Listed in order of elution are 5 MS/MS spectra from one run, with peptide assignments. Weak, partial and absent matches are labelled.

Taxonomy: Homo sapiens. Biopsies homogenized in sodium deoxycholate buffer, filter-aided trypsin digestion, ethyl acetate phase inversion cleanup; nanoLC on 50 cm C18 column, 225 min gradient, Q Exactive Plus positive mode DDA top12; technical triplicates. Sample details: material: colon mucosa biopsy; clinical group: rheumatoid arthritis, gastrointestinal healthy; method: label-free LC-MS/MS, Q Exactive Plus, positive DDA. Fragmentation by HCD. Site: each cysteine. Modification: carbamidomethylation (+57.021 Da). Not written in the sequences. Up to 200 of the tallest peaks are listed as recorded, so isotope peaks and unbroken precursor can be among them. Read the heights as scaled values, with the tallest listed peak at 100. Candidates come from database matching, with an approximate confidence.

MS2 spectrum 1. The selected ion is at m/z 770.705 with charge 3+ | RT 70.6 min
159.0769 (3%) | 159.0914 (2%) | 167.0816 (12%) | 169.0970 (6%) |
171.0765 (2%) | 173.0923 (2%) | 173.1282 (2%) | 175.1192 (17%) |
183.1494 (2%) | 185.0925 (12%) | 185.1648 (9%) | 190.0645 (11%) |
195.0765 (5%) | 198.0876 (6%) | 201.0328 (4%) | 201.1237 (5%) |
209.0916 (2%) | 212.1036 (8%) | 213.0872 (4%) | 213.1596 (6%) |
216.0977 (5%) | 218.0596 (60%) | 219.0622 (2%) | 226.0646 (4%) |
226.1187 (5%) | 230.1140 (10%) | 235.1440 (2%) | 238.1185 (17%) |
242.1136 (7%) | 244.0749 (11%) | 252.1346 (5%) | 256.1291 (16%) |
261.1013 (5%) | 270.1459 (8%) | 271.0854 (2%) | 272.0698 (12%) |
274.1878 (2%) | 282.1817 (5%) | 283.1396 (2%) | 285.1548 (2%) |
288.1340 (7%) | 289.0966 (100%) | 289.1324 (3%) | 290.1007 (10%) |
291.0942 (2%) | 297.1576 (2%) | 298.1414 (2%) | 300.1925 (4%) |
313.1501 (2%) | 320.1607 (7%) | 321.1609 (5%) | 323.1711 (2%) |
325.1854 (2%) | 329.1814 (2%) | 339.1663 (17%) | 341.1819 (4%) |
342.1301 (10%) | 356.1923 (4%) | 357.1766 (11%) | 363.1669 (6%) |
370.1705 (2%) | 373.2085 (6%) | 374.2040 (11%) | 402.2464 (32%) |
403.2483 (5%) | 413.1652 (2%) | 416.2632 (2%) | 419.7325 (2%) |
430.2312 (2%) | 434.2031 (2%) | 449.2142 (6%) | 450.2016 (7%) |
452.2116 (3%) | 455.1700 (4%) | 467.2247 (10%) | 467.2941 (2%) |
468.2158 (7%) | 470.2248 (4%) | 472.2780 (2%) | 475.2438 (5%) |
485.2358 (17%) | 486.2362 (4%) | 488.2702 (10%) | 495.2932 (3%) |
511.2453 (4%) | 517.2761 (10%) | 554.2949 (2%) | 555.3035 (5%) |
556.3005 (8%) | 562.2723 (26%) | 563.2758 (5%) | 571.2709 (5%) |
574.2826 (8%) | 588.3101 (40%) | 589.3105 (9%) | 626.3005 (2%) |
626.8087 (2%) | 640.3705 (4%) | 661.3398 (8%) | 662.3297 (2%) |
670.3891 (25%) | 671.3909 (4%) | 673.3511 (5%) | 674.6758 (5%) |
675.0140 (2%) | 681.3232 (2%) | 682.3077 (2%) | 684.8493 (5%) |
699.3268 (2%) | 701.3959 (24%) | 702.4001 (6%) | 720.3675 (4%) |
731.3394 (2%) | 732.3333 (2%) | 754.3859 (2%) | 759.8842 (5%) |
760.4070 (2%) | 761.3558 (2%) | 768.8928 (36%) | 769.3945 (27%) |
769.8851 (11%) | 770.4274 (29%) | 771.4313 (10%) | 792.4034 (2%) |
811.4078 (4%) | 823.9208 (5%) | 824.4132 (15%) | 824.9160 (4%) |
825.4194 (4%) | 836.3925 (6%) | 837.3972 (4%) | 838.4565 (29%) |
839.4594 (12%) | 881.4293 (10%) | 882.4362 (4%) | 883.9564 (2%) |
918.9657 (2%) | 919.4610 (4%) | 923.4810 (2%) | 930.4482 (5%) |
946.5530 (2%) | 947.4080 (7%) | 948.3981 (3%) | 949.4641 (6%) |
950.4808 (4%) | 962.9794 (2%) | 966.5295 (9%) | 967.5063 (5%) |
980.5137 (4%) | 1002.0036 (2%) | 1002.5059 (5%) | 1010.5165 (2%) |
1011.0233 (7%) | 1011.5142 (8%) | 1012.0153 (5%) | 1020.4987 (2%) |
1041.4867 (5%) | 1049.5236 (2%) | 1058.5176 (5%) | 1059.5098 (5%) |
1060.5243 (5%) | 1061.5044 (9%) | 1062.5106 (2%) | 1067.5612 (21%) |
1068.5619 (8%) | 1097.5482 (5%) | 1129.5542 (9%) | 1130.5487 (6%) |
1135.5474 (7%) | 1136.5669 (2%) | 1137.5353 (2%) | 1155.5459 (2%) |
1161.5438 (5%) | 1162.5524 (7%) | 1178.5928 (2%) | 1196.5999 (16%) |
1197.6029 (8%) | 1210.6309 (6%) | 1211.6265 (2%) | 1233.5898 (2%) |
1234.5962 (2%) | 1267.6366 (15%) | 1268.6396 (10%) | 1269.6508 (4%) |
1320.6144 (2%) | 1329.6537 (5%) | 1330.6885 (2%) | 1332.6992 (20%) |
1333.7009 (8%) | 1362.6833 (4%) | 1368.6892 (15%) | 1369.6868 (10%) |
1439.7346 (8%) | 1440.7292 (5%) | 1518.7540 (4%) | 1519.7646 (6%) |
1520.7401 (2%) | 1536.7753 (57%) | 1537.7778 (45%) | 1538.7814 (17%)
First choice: CGAPSATQPATAETQHIADQVR picked at isotope +1
Conf.: 90%
Runners-up: -
Ions assigned:
175.12 y1
274.19 y2
402.25 y3
517.28 y4
588.31 y5
701.40 y6
838.46 y7
419.73 y7^2+
1067.56 y9
1196.60 y10
1267.64 y11
1368.69 y12
684.85 y12^2+
1439.73 y13
720.37 y13^2+
1536.78 y14
768.89 y14^2+
918.97 y17^2+
218.06 b2
289.10 b3
475.24 y8-NH3^2+
1178.59 y10-H2O
1518.75 y14-H2O
1519.76 y14-NH3
759.88 y14-H2O^2+
823.92 y15-H2O^2+
824.41 y15-NH3^2+
1002.00 y19-H2O^2+
271.09 b3-H2O
455.17 b5-H2O
190.06 a2
261.10 a3
159.08 SA internal
167.08 PS-H2O internal
169.10 AP internal
173.09 AT internal
185.09 PS internal
212.10 TQ-H2O internal
226.12 QP internal
230.11 TQ internal
238.12 APS-H2O internal
252.13 PAT-H2O internal
256.13 APS internal
270.15 PAT internal
297.16 QPA internal
313.15 GAPS internal
341.18 PATA internal
357.18 PSAT internal
470.22 PATAE internal
485.24 PSATQ internal
571.27 PATAET internal
219.06 b2 isotope
290.10 b3 isotope
403.25 y3 isotope
486.24 PSATQ internal isotope
589.31 y5 isotope
702.40 y6 isotope
769.39 y14^2+ isotope
824.92 y15-NH3^2+ isotope
825.42 y15-NH3^2+ 2nd isotope
839.46 y7 isotope
919.46 y17^2+ isotope
1002.51 y19-H2O^2+ isotope
1068.56 y9 isotope
1197.60 y10 isotope
1268.64 y11 isotope
1269.65 y11 2nd isotope
1369.69 y12 isotope
1440.73 y13 isotope
1537.78 y14 isotope
1538.78 y14 2nd isotope

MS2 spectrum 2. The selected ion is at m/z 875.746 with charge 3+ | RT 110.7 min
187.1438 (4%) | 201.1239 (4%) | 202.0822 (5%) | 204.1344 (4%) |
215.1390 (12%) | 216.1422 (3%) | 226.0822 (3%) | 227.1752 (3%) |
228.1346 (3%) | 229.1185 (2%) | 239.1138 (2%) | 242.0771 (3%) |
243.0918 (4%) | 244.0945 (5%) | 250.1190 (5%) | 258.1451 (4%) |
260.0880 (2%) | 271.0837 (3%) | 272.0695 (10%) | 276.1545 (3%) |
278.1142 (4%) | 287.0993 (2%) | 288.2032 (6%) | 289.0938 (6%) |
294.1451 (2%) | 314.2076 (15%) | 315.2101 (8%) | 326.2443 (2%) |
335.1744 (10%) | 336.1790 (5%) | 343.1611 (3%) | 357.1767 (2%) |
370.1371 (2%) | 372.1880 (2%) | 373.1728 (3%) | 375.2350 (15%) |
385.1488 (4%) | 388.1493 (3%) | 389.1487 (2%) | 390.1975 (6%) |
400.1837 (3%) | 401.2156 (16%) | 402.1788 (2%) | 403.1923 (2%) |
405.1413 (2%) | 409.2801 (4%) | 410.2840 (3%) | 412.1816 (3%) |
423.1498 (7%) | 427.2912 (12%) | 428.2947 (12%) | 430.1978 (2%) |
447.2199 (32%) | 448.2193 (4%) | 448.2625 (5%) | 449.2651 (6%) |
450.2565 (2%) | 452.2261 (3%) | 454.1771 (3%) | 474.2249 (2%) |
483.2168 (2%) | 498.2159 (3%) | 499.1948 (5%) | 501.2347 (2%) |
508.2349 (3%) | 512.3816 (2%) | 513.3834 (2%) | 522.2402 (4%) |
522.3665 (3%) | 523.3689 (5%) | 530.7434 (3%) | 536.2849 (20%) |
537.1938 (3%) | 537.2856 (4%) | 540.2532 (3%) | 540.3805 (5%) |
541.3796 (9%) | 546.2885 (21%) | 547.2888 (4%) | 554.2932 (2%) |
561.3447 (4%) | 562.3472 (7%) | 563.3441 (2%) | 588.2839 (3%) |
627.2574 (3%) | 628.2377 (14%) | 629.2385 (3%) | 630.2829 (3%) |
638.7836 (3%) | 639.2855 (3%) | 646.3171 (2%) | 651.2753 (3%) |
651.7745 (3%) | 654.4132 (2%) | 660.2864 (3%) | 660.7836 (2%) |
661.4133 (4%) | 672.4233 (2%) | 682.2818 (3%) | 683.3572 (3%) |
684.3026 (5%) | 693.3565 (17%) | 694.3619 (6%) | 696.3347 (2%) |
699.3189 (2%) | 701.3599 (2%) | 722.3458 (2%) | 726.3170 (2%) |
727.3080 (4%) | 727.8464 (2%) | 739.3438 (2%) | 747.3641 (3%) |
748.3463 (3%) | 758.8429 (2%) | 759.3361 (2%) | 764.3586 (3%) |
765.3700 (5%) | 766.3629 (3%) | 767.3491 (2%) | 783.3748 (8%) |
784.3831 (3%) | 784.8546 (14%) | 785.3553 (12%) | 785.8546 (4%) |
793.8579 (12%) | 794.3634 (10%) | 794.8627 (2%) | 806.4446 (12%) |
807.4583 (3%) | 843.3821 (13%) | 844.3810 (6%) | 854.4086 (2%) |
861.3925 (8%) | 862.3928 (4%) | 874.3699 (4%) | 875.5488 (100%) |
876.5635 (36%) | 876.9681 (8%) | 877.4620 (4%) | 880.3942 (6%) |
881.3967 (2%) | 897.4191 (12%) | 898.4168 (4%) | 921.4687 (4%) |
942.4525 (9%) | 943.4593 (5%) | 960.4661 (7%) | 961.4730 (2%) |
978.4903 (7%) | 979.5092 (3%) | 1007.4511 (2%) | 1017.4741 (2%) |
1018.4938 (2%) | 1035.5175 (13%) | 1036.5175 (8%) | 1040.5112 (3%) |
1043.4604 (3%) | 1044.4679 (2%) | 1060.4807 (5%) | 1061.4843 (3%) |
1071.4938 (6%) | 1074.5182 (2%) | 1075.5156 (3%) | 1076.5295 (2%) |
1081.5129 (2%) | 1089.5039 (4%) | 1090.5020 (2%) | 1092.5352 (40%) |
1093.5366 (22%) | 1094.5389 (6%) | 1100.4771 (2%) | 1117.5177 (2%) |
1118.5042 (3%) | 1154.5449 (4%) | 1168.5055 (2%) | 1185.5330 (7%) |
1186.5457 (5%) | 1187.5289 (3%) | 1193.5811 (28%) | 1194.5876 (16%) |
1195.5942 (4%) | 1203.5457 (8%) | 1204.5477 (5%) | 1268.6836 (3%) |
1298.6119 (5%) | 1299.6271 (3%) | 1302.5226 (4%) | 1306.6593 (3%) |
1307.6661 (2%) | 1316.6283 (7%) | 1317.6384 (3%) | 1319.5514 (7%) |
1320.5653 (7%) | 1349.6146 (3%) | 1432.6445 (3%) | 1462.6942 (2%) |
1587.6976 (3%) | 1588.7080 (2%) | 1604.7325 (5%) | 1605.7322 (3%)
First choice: SN(deam)SRHTVNYGSDLTGGGDLFVGNEK
Conf.: 85%
Runners-up: SNSR(cit)HTVNYGSDLTGGGDLFVGNEK, 15%
These differ only in where the modification sits.
Ions assigned (best match):
276.15 y2
390.20 y3
447.22 y4
546.29 y5
693.36 y6
806.44 y7
921.47 y8
978.49 y9
1035.52 y10
1092.54 y11
1193.58 y12
1306.66 y13
684.30 b6
783.37 b7
897.42 b8
1060.48 b9
530.74 b9^2+
1319.55 b12
660.29 b12^2+
1432.64 b13
767.35 b14^2+
1118.50 b22^2+
258.15 y2-H2O
372.19 y3-H2O
373.17 y3-NH3
430.20 y4-NH3
452.23 y8-H2O^2+
1018.49 y10-NH3
1074.52 y11-H2O
1075.52 y11-NH3
588.28 y12-H2O^2+
765.37 b7-H2O
880.39 b8-NH3
1043.46 b9-NH3
1100.48 b10-NH3
1302.52 b12-NH3
651.28 b12-H2O^2+
758.84 b14-NH3^2+
187.14 LT-CO internal
201.12 TV internal
215.14 LT internal
226.08 NE-H2O internal
229.12 DL internal
239.11 HT internal
242.08 GSD-H2O internal
244.09 NE internal
250.12 NY-CO internal
260.09 GSD internal
278.11 NY internal
287.10 GGGD internal
343.16 GGDL internal
400.18 VGNE internal
423.15 YGSD internal
216.14 LT internal isotope
448.22 y4 isotope
547.29 y5 isotope
651.77 b12-H2O^2+ isotope
660.78 b12^2+ isotope
694.36 y6 isotope
784.38 b7 isotope
881.40 b8-NH3 isotope
898.42 b8 isotope
1036.52 y10 isotope
1044.47 b9-NH3 isotope
1061.48 b9 isotope
1093.54 y11 isotope
1094.54 y11 2nd isotope
1194.59 y12 isotope
1195.59 y12 2nd isotope
1307.67 y13 isotope
1320.57 b12 isotope

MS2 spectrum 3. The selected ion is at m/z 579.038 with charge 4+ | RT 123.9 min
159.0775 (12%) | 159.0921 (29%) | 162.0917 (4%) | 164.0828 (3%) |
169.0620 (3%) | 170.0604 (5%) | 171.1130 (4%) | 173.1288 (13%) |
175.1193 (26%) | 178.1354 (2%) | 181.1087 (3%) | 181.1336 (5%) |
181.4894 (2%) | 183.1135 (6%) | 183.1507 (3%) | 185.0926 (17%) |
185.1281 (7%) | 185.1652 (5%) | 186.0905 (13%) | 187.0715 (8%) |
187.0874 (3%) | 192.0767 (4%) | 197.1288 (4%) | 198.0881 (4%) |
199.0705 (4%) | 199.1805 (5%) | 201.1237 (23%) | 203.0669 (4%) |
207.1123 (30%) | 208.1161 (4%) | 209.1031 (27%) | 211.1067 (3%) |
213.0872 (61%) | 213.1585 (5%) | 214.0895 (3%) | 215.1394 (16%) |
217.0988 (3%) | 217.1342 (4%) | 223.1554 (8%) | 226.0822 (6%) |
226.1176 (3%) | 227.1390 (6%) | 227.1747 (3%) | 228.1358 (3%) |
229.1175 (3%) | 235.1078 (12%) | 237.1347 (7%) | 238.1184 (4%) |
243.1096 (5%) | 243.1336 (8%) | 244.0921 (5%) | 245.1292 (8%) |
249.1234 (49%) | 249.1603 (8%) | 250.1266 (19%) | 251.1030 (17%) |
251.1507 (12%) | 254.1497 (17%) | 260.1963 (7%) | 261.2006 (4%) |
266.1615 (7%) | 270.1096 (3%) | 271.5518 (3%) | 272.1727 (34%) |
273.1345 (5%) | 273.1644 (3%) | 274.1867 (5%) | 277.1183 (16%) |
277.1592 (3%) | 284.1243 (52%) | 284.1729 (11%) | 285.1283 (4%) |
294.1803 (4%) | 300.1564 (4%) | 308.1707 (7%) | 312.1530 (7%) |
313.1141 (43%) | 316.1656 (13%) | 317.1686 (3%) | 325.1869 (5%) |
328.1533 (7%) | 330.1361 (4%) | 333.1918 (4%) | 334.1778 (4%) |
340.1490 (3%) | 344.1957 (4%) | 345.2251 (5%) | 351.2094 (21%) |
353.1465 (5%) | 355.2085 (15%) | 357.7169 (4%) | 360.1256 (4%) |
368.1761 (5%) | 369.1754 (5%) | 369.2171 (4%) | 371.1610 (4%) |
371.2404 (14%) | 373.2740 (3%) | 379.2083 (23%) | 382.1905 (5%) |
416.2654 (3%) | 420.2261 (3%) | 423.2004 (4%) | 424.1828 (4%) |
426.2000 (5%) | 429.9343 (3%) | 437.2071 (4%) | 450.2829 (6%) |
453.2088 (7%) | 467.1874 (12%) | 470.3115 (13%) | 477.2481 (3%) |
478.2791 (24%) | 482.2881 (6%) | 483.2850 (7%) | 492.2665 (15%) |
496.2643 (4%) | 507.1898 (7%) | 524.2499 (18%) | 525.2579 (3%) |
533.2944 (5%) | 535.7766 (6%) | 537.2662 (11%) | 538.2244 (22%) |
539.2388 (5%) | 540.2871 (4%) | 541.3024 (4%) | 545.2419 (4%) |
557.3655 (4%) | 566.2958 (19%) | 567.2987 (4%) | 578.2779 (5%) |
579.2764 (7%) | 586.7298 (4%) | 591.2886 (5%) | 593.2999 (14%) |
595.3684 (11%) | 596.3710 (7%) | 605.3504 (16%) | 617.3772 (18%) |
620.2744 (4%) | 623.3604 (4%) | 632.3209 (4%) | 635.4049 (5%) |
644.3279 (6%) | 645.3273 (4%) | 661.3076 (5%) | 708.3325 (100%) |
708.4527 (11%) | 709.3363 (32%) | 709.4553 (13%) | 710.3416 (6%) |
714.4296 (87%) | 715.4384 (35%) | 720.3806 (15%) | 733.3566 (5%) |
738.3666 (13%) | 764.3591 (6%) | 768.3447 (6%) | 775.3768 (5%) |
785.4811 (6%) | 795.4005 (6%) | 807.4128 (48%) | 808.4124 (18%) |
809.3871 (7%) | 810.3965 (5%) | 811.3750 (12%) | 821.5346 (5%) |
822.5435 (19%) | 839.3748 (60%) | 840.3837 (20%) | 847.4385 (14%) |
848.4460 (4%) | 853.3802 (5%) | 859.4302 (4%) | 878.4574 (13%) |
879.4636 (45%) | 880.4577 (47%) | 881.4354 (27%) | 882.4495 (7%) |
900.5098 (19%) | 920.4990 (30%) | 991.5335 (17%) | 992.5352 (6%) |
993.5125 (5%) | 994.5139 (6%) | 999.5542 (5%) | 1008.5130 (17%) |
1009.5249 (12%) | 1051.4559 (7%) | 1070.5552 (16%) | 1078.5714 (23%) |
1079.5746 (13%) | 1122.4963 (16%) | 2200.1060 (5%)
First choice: AVAHVDDMPN(deam)ALSALSDLHAHK
Conf.: 99%
Runners-up: -
Ions assigned:
284.17 y2
355.21 y3
492.27 y4
605.35 y5
720.38 y6
807.41 y7
920.50 y8
991.53 y9
496.26 y9^2+
1078.57 y10
171.11 b2
379.21 b4
478.28 b5
593.30 b6
708.33 b7
839.37 b8
1051.46 b10
1122.50 b11
266.16 y2-H2O
450.28 a5
811.38 a8
284.12 PN(deam)A internal
300.16 N(deam)AL internal
308.17 VAH internal
423.20 AHVD internal
453.21 SDLH internal
467.19 HVDD internal
285.13 PN(deam)A internal isotope
709.34 b7 isotope
710.34 b7 2nd isotope
808.41 y7 isotope
840.38 b8 isotope
992.54 y9 isotope
1079.57 y10 isotope

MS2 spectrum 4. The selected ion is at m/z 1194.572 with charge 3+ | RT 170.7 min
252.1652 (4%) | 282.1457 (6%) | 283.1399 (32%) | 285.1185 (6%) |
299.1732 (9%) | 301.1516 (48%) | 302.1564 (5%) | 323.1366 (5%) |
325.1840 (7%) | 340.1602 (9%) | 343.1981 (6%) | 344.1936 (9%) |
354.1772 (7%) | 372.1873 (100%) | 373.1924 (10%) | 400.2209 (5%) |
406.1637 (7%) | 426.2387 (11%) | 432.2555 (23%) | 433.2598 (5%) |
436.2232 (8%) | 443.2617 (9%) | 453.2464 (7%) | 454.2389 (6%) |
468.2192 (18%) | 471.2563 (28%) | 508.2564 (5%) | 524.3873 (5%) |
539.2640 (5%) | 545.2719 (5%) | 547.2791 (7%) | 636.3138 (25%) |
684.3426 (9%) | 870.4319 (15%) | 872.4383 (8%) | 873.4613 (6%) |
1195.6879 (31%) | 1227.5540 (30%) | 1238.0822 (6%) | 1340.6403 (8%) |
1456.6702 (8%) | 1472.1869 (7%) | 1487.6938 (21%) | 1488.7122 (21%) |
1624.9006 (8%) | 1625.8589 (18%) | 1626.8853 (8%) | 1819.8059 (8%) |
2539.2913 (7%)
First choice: ATQAVPAPNQQPEVFCNQIFINNEWHDAVSR picked at isotope +1
Conf.: 30%
Runners-up: ATQAVPAPN(deam)QQPEVFCNQIFINNEWHDAVSR, 25%; ATQAVPAPNQ(deam)QPEVFCNQIFINNEWHDAVSR, 15%; ATQAVPAPNQQ(deam)PEVFCNQIFINNEWHDAVSR, 15%
Ions assigned (best match):
432.26 y4
547.28 y5
684.34 y6
870.43 y7
1227.55 y10
1340.64 y11
1487.69 y12
1238.08 y20^2+
301.15 b3
372.19 b4
471.26 b5
344.19 y3-NH3
283.14 b3-H2O
354.18 b4-H2O
453.25 b5-H2O
443.26 a5
299.17 QAV internal
340.16 PNQ internal
400.22 TQAV internal
468.22 PNQQ internal
636.31 PAPNQQ internal
302.16 b3 isotope
373.19 b4 isotope
433.26 y4 isotope

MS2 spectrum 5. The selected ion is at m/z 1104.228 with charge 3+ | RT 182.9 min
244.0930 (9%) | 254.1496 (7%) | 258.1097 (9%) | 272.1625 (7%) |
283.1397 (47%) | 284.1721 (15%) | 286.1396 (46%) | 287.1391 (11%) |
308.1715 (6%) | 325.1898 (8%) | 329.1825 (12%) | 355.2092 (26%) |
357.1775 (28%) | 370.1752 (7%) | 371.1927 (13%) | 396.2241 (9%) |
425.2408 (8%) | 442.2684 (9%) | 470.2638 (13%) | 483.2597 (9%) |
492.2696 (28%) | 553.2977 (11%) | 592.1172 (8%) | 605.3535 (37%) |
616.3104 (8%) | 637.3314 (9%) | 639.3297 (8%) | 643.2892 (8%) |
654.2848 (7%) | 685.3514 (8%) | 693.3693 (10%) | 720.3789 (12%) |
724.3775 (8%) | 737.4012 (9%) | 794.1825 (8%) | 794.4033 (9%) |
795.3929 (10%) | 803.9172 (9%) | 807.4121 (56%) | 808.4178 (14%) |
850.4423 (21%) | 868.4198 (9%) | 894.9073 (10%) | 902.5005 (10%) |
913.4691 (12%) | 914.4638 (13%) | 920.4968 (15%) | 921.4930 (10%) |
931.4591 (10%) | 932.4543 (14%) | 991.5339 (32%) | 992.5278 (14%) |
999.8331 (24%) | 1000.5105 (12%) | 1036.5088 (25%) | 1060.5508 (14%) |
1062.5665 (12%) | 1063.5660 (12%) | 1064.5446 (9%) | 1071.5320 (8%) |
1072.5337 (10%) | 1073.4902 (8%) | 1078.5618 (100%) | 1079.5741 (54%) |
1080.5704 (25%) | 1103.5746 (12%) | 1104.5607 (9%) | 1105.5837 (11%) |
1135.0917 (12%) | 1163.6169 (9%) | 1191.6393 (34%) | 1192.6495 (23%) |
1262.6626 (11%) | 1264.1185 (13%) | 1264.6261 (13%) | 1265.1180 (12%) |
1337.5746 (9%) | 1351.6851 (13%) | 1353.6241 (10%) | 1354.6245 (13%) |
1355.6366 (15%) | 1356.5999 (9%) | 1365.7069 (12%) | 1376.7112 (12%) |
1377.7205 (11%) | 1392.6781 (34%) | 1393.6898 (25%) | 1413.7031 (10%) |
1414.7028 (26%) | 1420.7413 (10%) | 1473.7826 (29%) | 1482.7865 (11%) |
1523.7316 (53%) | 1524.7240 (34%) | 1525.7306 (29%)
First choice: GKKVADALTNAVAHVDDMPNALSALSDLHAHK picked at isotope +1
Conf.: 65%
Runners-up: GKKVADALTN(deam)AVAHVDDMPNALSALSDLHAHK, 25%
Either deamidation, or the instrument picked a heavier isotope.
Ions assigned (best match):
284.17 y2
355.21 y3
492.27 y4
605.35 y5
720.38 y6
807.41 y7
920.50 y8
991.53 y9
1078.56 y10
1191.64 y11
1376.71 y13
1473.78 y14
737.40 y14^2+
1071.53 y20^2+
1264.12 y24^2+
1413.70 y27^2+
1060.55 y10-H2O
794.40 y15-NH3^2+
254.15 ALS-H2O internal
258.11 ADA internal
272.16 ALS internal
283.14 PNA internal
286.14 VAD internal
308.17 VAH internal
329.18 LTN internal
357.18 VADA internal
371.19 ADAL internal
396.22 PNAL internal
483.26 PNALS internal
808.42 y7 isotope
921.49 y8 isotope
1079.57 y10 isotope
1080.57 y10 2nd isotope
1192.65 y11 isotope
1264.63 y24^2+ isotope
1265.12 y24^2+ 2nd isotope
1377.72 y13 isotope